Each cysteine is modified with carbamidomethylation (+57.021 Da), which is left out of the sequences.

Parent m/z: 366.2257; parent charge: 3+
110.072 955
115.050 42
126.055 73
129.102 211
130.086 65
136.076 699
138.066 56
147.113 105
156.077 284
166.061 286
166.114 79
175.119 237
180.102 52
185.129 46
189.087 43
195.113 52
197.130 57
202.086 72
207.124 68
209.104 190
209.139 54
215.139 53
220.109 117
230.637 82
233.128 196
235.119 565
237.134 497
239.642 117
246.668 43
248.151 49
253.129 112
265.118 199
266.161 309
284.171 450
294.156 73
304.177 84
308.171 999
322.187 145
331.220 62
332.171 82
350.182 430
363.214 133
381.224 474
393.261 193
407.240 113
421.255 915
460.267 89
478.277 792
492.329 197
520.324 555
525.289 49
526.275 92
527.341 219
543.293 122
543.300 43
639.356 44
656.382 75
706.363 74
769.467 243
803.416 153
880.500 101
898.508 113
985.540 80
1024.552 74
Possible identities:
- VHALVVPPHK, 99%
PTMs: none; Formula: C52H85N15O11; Precursor mass error: -0.0 ppm; Intensity explained: 62%; Bond coverage: 8 of 9; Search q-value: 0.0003; Measured neutral mass: 1095.655 Da; Order not fixed by the main ion series: V1-H2
Fragment matches:
ion	m/z
immonium H	110.072
y(1)-H2O	129.102
y(1)-NH3	130.086
y(1)	147.113
internal AL	185.129
internal PP	195.113
internal VP	197.130
internal PH-CO	207.124
internal HA	209.104
a(2)	209.139
internal PH	235.119
b(2)	237.134
y(4) 2+	239.642
y(2)-H2O	266.161
y(2)	284.171
b(3)	308.171
internal HAL	322.187
internal PPH	332.171
y(3)-H2O	363.214
y(3)	381.224
a(4)	393.261
b(4)	421.255
y(4)-H2O	460.267
y(4)	478.277
a(5)	492.329
b(5)	520.324

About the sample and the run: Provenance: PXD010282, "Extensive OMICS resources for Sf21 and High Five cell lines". Species in the dataset: Spodoptera frugiperda and Trichoplusia ni. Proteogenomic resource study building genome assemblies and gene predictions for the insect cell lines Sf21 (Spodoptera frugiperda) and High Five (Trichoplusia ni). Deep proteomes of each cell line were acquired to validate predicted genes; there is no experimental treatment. Experimental condition: strain: Sf21; material: cells; extract: tryptic peptides, high pH reversed-phase prefractionated; method: MaxQuant Andromeda peak list, HCD FTMS. Cleavage enzyme: trypsin. Note that fragments of known charge are reported as if singly charged.